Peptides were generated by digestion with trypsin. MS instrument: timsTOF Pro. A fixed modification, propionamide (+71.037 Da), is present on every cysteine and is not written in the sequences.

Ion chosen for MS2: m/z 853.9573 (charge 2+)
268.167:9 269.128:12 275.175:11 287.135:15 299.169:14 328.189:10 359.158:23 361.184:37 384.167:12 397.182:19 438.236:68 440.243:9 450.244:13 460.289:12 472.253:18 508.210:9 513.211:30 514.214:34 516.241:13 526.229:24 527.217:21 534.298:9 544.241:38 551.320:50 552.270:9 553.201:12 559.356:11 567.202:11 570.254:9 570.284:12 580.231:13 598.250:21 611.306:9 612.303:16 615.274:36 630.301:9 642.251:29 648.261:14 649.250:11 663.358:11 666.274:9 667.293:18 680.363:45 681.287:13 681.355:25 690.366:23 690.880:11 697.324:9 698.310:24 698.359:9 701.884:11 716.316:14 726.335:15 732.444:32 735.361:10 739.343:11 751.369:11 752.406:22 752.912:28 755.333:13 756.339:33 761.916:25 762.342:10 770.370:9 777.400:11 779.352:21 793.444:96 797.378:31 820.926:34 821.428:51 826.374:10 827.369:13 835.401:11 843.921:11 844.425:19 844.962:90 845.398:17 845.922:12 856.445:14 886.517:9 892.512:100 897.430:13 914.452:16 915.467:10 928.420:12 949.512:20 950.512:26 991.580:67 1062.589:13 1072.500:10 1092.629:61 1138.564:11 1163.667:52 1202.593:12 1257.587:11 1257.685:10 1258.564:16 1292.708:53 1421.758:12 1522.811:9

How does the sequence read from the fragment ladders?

A neutral mass of 1705.900 Da follows from the precursor at m/z 853.9573 with charge 2+.

y ladder as read from the C-terminus, with water plus a proton (19.018) as the base:
y2 275.175: +256.157 = tentatively K + Q, order unknown
y3 438.236: +163.061 = Y
y4 551.320: +113.084 = L/I
y5 680.363: +129.043 = E
y6 793.444: +113.081 = L/I
y7 892.512: +99.068 = V
y8 991.580: +99.068 = V
y9 1092.629: +101.049 = T
y10 1163.667: +71.038 = A
y11 1292.708: +129.041 = E
Difference between MH+ and the last y ion: 414.20 = residues not identified by this step

b series, read from the N-terminus, beginning at a proton (1.007):
b(n) 287.135: +286.128 = residues not identified by this step
b(n) 544.241: +257.106 = tentatively A + W, or E + Q, order unknown
b(n) 615.274: +71.033 = A
b(n) 716.316: +101.042 = T
b(n) 914.452: +198.136 = tentatively V + V

The complement of y 1292.708 lies 128.07 from b 287.135: Q

Reading, N- to C-terminus: [286.128]QEATVVLELY[256.157] (unresolved stretches are given as masses). Leu and Ile weigh the same, so both are written L.

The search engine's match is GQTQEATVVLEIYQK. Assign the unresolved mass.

GQT accounts for the 286.128 gap (calc. 286.128).
QK accounts for the 256.157 gap (calc. 256.154).
The peptide's calculated mass is 1705.889 Da.

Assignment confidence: 99%
Fragment assignments: b3-H2O+ (269.128) | y2+ (275.175) | b3+ (287.135) | internal TQE (359.158) | b4-H2O+ (397.182) | y3+ (438.236) | a5+ (516.241) | b5-H2O+ (526.229) | b5-NH3+ (527.217) | y4-NH3+ (534.298) | b5+ (544.241) | y4+ (551.320) | b6-NH3+ (598.250) | b6+ (615.274) | y5+ (680.363) | b7-H2O+ (698.310) | y12-H2O++ (701.884) | b7+ (716.316) | y13-H2O++ (752.406) | y13-H2O++ isotope (752.912) | y6+ (793.444) | b8-H2O+ (797.378) | y7+ (892.512) | b9-NH3+ (897.430) | b9+ (914.452) | y8+ (991.580) | y9+ (1092.629) | b11-H2O+ (1138.564) | y10+ (1163.667) | y11+ (1292.708)